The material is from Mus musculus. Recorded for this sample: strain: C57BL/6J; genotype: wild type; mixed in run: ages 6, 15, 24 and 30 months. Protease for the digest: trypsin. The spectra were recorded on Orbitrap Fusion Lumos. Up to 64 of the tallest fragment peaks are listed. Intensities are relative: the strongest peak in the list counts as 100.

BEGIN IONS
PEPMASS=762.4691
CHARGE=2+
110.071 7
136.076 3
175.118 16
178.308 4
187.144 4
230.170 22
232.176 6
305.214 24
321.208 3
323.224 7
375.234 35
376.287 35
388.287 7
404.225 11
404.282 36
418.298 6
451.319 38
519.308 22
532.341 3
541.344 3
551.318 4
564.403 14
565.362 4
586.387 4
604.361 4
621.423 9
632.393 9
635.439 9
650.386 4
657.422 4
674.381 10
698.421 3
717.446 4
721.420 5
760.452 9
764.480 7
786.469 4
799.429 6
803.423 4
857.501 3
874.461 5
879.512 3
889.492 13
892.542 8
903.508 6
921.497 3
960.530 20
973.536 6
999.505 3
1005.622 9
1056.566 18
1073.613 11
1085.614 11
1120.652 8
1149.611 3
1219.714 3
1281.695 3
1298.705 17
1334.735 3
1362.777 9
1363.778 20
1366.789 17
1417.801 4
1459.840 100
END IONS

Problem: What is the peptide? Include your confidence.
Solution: [+304.2071]-VDIQEALK[+304.2071] (very strong)

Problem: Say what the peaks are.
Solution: cleaved tag (305.21); a_1+ (376.29); b_1+ (404.28); y_1+ (451.32); b_2+ (519.31); y_2+ (564.40); b_3+ (632.39); y_3+ (635.44); b_4+ (760.45); y_4+ (764.48); b_5+ (889.49); y_5+ (892.54); b_6+ (960.53); y_6+ (1005.62); b_7+ (1073.61); y_7+ (1120.65)

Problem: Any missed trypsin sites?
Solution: No missed sites.